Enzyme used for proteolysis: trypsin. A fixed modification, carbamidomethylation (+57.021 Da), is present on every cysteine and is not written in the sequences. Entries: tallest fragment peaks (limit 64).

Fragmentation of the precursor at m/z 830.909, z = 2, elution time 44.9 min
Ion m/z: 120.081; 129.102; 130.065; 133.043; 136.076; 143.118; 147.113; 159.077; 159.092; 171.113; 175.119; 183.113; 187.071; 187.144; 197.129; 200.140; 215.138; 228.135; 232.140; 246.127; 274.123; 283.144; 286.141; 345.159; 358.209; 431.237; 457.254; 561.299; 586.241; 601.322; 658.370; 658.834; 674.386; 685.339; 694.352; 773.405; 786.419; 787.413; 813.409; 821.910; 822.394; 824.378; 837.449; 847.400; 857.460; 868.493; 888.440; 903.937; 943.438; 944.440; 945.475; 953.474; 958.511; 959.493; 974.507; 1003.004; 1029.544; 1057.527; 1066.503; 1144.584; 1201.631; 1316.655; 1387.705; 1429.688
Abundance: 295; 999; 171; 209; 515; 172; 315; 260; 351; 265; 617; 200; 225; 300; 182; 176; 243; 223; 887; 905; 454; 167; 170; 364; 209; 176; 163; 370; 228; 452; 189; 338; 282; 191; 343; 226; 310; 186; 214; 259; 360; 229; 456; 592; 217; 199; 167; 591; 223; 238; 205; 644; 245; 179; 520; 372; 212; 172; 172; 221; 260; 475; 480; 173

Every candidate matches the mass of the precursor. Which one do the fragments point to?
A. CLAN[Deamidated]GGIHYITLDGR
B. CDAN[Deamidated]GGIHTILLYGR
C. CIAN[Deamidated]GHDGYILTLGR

Option: A; peptide: CLAN[Deamidated]GGIHYITLDGR. Ion types: b and y; matched: 16 for A, 3 for B and 11 for C.

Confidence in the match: firm, 99%
Peaks accounted for: a1 = 133.043, Imm-Y = 136.076, internal GI-CO = 143.118, internal AN[Deamidated]-CO = 159.077, internal GI = 171.113, y1 = 175.119, internal AN[Deamidated] = 187.071, internal IT-CO = 187.144, internal IT-H2O = 197.129, internal IT = 215.138, internal GGI = 228.135, y2 = 232.140, a2 = 246.127, b2 = 274.123, internal LDG = 286.141, b3 = 345.159, y5 = 561.299, y11^2+ = 601.322, y12^2+ = 658.834, y6 = 674.386, y13-H2O^2+ = 685.339, y13^2+ = 694.352, precursor-H2O^2+ = 821.910, precursor-NH3^2+ = 822.394, b8 = 824.378, y7 = 837.449, y8 = 974.507, y11 = 1201.631, y12 = 1316.655, y13 = 1387.705, b13 = 1429.688